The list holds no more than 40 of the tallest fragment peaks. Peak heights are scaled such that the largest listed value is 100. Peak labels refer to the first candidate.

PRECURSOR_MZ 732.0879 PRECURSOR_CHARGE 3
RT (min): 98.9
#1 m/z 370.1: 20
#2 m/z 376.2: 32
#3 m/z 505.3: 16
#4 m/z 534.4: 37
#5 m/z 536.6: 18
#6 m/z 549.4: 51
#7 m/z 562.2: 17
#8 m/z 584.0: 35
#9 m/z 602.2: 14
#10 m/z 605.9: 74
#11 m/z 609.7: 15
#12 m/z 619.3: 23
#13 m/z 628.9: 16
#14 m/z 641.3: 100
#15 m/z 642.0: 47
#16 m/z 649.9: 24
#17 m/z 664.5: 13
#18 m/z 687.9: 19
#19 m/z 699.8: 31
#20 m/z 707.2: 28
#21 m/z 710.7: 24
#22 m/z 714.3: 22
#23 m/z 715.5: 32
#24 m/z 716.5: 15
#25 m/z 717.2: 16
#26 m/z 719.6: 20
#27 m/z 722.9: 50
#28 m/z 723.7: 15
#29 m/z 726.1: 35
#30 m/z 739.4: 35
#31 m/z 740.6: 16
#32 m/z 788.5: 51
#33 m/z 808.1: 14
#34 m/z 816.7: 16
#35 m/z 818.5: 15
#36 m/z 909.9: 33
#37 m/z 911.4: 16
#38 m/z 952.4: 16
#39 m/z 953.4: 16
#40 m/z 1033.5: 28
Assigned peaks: -
Assignment: not identified
Neutral mass: 2193.242 Da

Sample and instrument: The sample is from Homo sapiens. The peptides result from digestion with trypsin. Note that the data were acquired on Orbitrap Fusion with CID fragmentation. The fragment scans are low resolution (about ±0.5 m/z).